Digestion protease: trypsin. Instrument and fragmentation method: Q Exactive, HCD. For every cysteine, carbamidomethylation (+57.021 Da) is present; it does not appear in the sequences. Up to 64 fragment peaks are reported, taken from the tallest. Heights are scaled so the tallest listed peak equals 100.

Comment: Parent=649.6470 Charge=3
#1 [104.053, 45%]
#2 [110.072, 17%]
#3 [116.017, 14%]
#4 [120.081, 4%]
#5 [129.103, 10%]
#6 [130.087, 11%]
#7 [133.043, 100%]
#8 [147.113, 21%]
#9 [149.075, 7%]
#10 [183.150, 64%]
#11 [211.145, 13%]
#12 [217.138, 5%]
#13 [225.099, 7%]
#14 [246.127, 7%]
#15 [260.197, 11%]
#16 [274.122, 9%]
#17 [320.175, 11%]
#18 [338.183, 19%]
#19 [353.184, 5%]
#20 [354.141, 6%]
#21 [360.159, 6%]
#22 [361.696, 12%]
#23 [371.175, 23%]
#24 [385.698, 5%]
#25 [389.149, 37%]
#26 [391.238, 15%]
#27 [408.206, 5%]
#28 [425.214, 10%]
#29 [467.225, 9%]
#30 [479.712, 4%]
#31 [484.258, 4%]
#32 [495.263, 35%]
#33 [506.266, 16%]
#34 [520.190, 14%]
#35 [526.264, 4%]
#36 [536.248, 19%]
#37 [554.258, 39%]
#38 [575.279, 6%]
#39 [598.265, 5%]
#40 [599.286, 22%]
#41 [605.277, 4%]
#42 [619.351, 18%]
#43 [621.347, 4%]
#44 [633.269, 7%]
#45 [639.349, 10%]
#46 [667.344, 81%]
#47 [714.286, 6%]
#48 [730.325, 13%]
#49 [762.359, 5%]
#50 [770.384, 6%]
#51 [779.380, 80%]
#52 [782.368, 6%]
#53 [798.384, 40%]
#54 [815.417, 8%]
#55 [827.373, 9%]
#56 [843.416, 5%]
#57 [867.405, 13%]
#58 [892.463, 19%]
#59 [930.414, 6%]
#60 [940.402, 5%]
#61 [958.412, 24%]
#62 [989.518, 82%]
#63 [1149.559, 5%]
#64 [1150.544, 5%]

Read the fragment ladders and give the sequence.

Precursor m/z 649.6470 at 3+ works out to 1945.919 Da neutral mass.

The y-ion series, read from the C-terminus, with a start of 19.018 (water plus a proton):
y1 147.113: +128.095 = K
y2 260.197: +113.084 = L/I
y3 391.238: +131.041 = M
y4 506.266: +115.028 = D
y5 619.351: +113.085 = L/I
y6 779.380: +160.029 = C(+57.02)
y7 892.463: +113.083 = L/I
y8 989.518: +97.055 = P
y9 1149.559: +160.041 = C(+57.02)
End of the y ladder to MH+: 797.37 = a gap, not read here

b ladder (N-terminus first), start = proton (1.007):
b(n) 338.183: +337.176 = a gap, not read here
b(n) 425.214: +87.031 = S
b(n) 554.258: +129.044 = E
b(n) 667.344: +113.086 = L/I
b(n) 798.384: +131.040 = M
b(n) 958.412: +160.028 = C(+57.02)

Putting the steps together: <337.176>SELMCPLCLDMLK. This is not a full sequence. L = Leu or Ile.

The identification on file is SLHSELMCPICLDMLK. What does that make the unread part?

337.176: SLH, 337.175 by calculation
The peptide's calculated mass is 1945.913 Da.

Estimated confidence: confident, 99%
Explained peaks:
| m/z | ion |
|---|---|
| 104.053 | imm. M |
| 110.072 | imm. H |
| 129.103 | y1-H2O |
| 130.087 | y1-NH3 |
| 133.043 | imm. C(cam) |
| 147.113 | y1 |
| 183.150 | int PI-CO |
| 211.145 | int PI |
| 225.099 | int HS |
| 246.127 | int IC-CO |
| 260.197 | y2 |
| 274.122 | int IC |
| 320.175 | b3-H2O |
| 338.183 | b3 |
| 354.141 | int HSE |
| 360.159 | int LDM |
| 371.175 | int CPI |
| 389.149 | int CLD |
| 391.238 | y3 |
| 425.214 | b4 |
| 467.225 | int LHSE |
| 479.712 | b8++ |
| 484.258 | int PICL |
| 495.263 | y8++ |
| 506.266 | y4 |
| 520.190 | int CLDM |
| 526.264 | a5 |
| 536.248 | b5-H2O |
| 554.258 | b5 |
| 575.279 | y9++ |
| 599.286 | int PICLD |
| 619.351 | y5 |
| 639.349 | a6 |
| 667.344 | b6 |
| 730.325 | int PICLDM |
| 762.359 | y6-NH3 |
| 770.384 | a7 |
| 779.380 | y6 |
| 798.384 | b7 |
| 892.463 | y7 |
| 930.414 | a8 |
| 940.402 | b8-H2O |
| 958.412 | b8 |
| 989.518 | y8 |
| 1149.559 | y9 |
| 1150.544 | b10-H2O |